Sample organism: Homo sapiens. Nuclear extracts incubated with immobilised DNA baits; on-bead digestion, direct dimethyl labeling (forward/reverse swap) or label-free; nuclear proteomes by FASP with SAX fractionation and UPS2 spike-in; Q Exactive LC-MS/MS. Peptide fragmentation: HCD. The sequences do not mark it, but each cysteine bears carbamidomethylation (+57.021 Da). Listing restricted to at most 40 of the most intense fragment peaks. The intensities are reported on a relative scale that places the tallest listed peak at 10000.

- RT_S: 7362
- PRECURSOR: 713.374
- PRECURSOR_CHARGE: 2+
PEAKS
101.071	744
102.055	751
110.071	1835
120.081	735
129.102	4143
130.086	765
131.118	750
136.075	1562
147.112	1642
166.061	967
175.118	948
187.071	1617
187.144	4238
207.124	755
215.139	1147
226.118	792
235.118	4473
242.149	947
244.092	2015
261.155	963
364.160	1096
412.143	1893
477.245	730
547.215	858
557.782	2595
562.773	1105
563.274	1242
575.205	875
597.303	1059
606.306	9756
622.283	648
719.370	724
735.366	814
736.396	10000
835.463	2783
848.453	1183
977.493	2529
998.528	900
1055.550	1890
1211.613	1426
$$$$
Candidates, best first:
  TLPHEILEMTNK | almost certain
Mods: none | Calculated monoisotopic mass: 1424.7334 Da | Matched intensity: 57% | Bonds covered: 8 of 11 | Protein match: Eukaryotic initiation factor 4A-III (EIF4A3, P38919) | Residues: 220-231 | Taxon: Homo sapiens | Order not fixed by the main ion series: T1-L2, E8-T10
Marked peaks: immonium E (102.055), immonium H (110.071), y1-H2O (129.102), y1-NH3 (130.086), y1 (147.112), a2 (187.144), internal PH-CO (207.124), b2 (215.139), internal PH (235.118), y2 (261.155), internal PHE (364.160), internal LPHE (477.245), y9^2 (557.782), y10-H2O^2 (597.303), y10^2 (606.306), y5 (622.283), internal PHEILE (719.370), y6 (735.366), y7 (848.453), y8 (977.493), y10 (1211.613)